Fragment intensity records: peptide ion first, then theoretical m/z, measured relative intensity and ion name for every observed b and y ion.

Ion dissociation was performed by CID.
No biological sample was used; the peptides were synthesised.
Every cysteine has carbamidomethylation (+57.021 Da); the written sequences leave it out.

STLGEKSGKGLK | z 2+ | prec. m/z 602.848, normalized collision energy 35
1058.58 : 41 b_11
1016.61 : 12 y_10
945.50 : 4 b_10
903.53 : 55 y_9
888.48 : 27 b_9
846.50 : 11 y_8
760.38 : 3 b_8
717.46 : 38 y_7
703.36 : 10 b_7
616.33 : 4 b_6
589.37 : 45 y_6
559.33 : 14 y_11^2
529.80 : 21 b_11^2
508.81 : 100 y_10^2
502.33 : 14 y_5
488.24 : 10 b_5
473.25 : 2 b_10^2
452.27 : 36 y_9^2
445.31 : 7 y_4
359.19 : 5 b_4
317.22 : 25 y_3
302.17 : 1 b_3
260.20 : 4 y_2
189.09 : 4 b_2

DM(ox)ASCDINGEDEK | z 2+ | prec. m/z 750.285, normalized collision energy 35
1353.46 : 8 b_12
1237.50 : 71 y_11
1224.41 : 17 b_11
1166.46 : 69 y_10
1109.39 : 20 b_10
1079.43 : 60 y_9
980.34 : 5 b_9
923.32 : 26 b_8
919.40 : 41 y_8
809.28 : 43 b_7
804.37 : 26 y_7
696.20 : 17 b_6
692.77 : 35 y_12^2
691.29 : 100 y_6
619.25 : 4 y_11^2
581.17 : 11 b_5
577.25 : 61 y_5
540.22 : 3 y_9^2
520.22 : 7 y_4
421.14 : 19 b_4
402.69 : 8 y_7^2
391.18 : 26 y_3
334.11 : 23 b_3
276.16 : 11 y_2
263.07 : 28 b_2

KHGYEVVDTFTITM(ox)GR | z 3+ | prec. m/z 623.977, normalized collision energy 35
1176.57 : 6 b_10
1057.50 : 3 y_9
1029.50 : 5 b_9
942.47 : 5 y_8
928.45 : 6 b_8
871.41 : 4 y_15^2
848.41 : 5 b_15^2
841.42 : 9 y_7
819.90 : 38 b_14^2
813.43 : 9 b_7
774.37 : 1 y_13^2
746.38 : 30 b_13^2
714.36 : 5 b_6
695.85 : 55 b_12^2
694.36 : 62 y_6
692.84 : 3 y_12^2
639.31 : 41 b_11^2
615.29 : 26 b_5
593.31 : 37 y_5
588.79 : 100 b_10^2
578.79 : 3 y_10^2
529.25 : 5 y_9^2
515.25 : 13 b_9^2
486.25 : 11 b_4
480.22 : 65 y_4
471.74 : 2 y_8^2
464.73 : 14 b_8^2
421.22 : 9 y_7^2
407.22 : 6 b_7^2
379.18 : 14 y_3
357.68 : 2 b_6^2
347.68 : 6 y_6^2
308.15 : 2 b_5^2
297.16 : 3 y_5^2
243.63 : 3 b_4^2
232.14 : 9 y_2